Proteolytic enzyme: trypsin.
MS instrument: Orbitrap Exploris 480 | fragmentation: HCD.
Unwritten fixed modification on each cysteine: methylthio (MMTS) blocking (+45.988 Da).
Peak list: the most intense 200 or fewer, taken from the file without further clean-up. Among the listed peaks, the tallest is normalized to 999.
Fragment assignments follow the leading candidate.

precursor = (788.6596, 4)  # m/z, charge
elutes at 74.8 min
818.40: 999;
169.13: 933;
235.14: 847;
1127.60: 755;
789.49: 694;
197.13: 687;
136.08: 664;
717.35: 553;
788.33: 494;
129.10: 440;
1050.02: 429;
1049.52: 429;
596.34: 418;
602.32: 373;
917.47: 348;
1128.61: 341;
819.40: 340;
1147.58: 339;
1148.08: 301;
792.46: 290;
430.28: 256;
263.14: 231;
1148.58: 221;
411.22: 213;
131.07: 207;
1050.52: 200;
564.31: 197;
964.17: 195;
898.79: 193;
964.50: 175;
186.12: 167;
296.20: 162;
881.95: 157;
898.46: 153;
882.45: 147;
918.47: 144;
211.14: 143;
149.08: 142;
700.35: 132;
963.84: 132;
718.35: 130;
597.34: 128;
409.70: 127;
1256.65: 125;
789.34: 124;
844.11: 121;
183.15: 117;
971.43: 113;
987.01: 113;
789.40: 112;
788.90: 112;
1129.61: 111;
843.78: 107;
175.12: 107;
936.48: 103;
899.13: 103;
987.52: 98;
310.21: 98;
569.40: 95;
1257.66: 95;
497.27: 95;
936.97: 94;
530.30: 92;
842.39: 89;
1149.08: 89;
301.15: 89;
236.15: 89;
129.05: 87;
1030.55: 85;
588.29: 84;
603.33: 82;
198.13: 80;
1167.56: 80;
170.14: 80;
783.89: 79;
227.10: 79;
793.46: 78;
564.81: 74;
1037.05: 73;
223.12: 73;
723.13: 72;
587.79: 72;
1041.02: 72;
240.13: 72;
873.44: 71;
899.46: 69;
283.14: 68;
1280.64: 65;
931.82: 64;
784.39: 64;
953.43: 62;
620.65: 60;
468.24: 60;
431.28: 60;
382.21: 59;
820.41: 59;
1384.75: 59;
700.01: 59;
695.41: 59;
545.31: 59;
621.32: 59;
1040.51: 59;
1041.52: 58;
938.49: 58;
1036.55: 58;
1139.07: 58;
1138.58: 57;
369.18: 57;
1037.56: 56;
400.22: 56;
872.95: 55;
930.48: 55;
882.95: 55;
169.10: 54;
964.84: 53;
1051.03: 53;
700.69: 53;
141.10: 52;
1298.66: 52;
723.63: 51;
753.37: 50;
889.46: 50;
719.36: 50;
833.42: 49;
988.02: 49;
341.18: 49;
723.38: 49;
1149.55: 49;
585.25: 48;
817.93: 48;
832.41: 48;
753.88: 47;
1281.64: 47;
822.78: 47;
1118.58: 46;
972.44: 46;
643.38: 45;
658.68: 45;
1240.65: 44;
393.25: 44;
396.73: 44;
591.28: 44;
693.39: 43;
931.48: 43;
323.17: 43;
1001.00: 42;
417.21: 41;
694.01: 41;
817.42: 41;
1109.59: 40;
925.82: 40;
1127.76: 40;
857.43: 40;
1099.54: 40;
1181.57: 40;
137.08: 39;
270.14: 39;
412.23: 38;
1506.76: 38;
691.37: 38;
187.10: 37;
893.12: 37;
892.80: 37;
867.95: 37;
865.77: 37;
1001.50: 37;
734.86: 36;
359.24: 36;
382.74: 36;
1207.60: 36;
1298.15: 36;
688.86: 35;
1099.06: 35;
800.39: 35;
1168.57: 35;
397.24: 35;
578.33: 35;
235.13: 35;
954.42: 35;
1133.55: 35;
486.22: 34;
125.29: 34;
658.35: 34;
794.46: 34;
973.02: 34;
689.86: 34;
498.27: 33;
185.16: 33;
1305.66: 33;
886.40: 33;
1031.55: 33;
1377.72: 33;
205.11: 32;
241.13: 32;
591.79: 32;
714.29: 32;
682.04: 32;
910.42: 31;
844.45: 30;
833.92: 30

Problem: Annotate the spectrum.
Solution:
| m/z | ion |
|---|---|
| 175.12 | y1 +R |
| 359.24 | y3 +LA |
| 430.28 | y4 +A |
| 545.31 | y5 +D |
| 602.32 | y6 +G |
| 717.35 | y7 +N[Deamidated] |
| 818.40 | y8 +T |
| 409.70 | y8^2 |
| 917.47 | y9 +V |
| 1030.55 | y10 +L |
| 1127.60 | y11 +P |
| 564.31 | y11^2 |
| 1256.65 | y12 +E |
| 1384.75 | y13 +K |
| 857.43 | y16^2 +EAE |
| 936.48 | y18^2 +GT |
| 1001.00 | y19^2 +E |
| 1049.52 | y20^2 +P |
| 700.01 | y20^3 |
| 1099.06 | y21^2 +V |
| 1147.58 | y22^2 +P |
| 898.46 | y26^3 |
| 963.84 | y28^3 +PV |
| 723.13 | y28^4 |
| 263.14 | b2 +YV |
| 800.39 | y8-H2O |
| 1109.59 | y11-H2O |
| 1040.51 | y20-H2O^2 |
| 1138.58 | y22-H2O^2 |
| 938.49 | b9-NH3 |
| 235.14 | a2 |
| 169.13 | internal VP-CO |
| 183.15 | internal PL-CO |
| 186.12 | internal GK |
| 197.13 | internal VP |
| 211.14 | internal PL |
| 227.10 | internal PE |
| 296.20 | internal VPV |
| 301.15 | internal DGK |
| 310.21 | internal PLV |
| 400.22 | internal VDGK |
| 411.22 | internal PVVD |
| 468.24 | internal PVVDG |
| 585.25 | internal PEGTEA |
| 596.34 | internal PVVDGK |
| 136.08 | imm Y |
| 137.08 | imm Y isotope |
| 170.14 | internal VP-CO isotope |
| 198.13 | internal VP isotope |
| 236.15 | a2 isotope |
| 412.23 | internal PVVD isotope |
| 431.28 | y4 isotope |
| 564.81 | y11^2 isotope |
| 597.34 | internal PVVDGK isotope |
| 603.33 | y6 isotope |
| 700.35 | y20^3 isotope |
| 700.69 | y20^3 2nd isotope |
| 718.35 | y7 isotope |
| 723.38 | y28^4 isotope |
| 723.63 | y28^4 2nd isotope |
| 819.40 | y8 isotope |
| 820.41 | y8 2nd isotope |
| 898.79 | y26^3 isotope |
| 899.13 | y26^3 2nd isotope |
| 899.46 | y26^3 3rd isotope |
| 918.47 | y9 isotope |
| 964.17 | y28^3 isotope |
| 964.50 | y28^3 2nd isotope |
| 964.84 | y28^3 3rd isotope |
| 1001.50 | y19^2 isotope |
| 1031.55 | y10 isotope |
| 1041.02 | y20-H2O^2 isotope |
| 1041.52 | y20-H2O^2 2nd isotope |
| 1050.02 | y20^2 isotope |
| 1050.52 | y20^2 2nd isotope |
| 1051.03 | y20^2 3rd isotope |
| 1128.61 | y11 isotope |
| 1129.61 | y11 2nd isotope |
| 1139.07 | y22-H2O^2 isotope |
| 1148.08 | y22^2 isotope |
| 1148.58 | y22^2 2nd isotope |
| 1149.08 | y22^2 3rd isotope |
| 1257.66 | y12 isotope |

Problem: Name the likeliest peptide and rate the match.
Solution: YVPVVDGKPVPEGTEAEKEPLVTN[Deamidated]GDALAR - 0.99